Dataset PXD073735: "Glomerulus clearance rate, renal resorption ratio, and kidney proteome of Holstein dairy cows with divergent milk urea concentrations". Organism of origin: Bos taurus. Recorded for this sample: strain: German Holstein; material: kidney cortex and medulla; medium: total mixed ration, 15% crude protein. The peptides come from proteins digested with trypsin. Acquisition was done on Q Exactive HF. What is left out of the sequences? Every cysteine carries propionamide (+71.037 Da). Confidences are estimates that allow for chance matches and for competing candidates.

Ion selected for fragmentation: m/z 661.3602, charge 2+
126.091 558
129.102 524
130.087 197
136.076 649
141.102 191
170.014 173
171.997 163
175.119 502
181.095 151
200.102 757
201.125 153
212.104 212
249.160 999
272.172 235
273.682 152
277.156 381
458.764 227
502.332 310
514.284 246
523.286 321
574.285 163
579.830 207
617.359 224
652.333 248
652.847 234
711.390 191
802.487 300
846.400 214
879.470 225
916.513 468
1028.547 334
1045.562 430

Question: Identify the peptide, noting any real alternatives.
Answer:
* YLENGKDTLLR (prob. 99%)

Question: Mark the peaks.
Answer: 136.076 [imm. Y], 175.119 [y1], 249.160 [a2], 277.156 [b2], 458.764 [y8 2+], 502.332 [y4], 514.284 [y9-H2O 2+], 523.286 [y9 2+], 579.830 [y10 2+], 617.359 [y5], 652.847 [p-NH3 2+], 802.487 [y7], 916.513 [y8], 1028.547 [y9-NH3], 1045.562 [y9]